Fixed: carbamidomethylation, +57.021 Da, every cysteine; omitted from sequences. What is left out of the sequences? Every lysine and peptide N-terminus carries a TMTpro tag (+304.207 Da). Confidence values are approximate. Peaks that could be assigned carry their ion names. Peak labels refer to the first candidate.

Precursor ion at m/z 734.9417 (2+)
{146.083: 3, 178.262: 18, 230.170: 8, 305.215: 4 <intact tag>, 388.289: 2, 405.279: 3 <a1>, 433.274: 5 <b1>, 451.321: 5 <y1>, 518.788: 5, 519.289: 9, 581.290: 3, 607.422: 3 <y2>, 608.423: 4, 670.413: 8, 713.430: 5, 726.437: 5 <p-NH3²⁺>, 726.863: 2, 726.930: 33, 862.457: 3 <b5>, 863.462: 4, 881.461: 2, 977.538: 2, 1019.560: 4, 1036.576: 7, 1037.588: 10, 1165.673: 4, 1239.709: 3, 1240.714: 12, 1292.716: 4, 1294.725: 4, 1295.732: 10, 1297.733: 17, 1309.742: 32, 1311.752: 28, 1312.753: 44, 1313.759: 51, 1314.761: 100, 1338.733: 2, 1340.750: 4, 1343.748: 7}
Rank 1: QAQTERK
Confidence: 90%
Other candidates: -
Modifications: only the fixed ones
Calculated monoisotopic mass: 1467.8655 Da
Intensity explained: 6%
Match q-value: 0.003
Stretches of unproven order: A2-E5

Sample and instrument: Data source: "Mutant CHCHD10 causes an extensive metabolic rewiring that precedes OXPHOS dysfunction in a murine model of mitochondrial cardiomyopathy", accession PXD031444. Species sampled: Mus musculus. The sample: material: heart. The digesting enzyme was trypsin. Measured on Orbitrap Fusion Lumos (HCD).